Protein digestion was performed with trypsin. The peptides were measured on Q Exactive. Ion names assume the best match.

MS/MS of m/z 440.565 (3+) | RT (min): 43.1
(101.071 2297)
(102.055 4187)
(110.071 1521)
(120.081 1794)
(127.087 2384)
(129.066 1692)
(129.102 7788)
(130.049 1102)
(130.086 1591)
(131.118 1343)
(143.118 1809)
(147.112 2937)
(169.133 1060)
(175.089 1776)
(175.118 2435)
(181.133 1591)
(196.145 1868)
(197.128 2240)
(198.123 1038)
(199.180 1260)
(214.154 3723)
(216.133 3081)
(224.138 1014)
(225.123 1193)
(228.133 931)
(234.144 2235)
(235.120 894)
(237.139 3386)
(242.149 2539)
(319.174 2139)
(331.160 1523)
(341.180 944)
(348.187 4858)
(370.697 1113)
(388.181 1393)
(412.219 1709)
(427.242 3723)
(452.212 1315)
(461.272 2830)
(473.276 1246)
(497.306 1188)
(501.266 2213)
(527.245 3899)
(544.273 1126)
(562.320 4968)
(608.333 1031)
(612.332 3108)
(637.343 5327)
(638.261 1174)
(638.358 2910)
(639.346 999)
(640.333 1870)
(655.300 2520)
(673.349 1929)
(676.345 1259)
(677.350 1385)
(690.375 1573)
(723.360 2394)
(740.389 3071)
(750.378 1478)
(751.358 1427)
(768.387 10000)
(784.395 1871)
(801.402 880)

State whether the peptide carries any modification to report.
The answer is yes: deamidation on N3.

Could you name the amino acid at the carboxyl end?
Residue: lysine (K).

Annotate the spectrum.
147.112 [y1 +K] | 234.144 [y2 +S] | 348.187 [y3 +N] | 461.272 [y4 +I] | 562.320 [y5 +T] | 690.375 [y6 +Q] | 216.133 [b2 +SK] | 331.160 [b3 +N(deam)] | 388.181 [b4 +G] | 501.266 [b5 +I] | 129.102 [y1-H2O] | 130.086 [y1-NH3] | 673.349 [y6-NH3] | 801.402 [y7-H2O] | 198.123 [b2-H2O] | 101.071 [immonium Q] | 102.055 [immonium E]

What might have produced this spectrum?
- SKN(deam)GIEQTINSK | 95%

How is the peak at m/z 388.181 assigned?
Peak m/z 388.181 -> b4: the first 4 residues (SKNG), charge 1+.

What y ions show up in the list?
y1, y2, y3, y4, y5 and y6.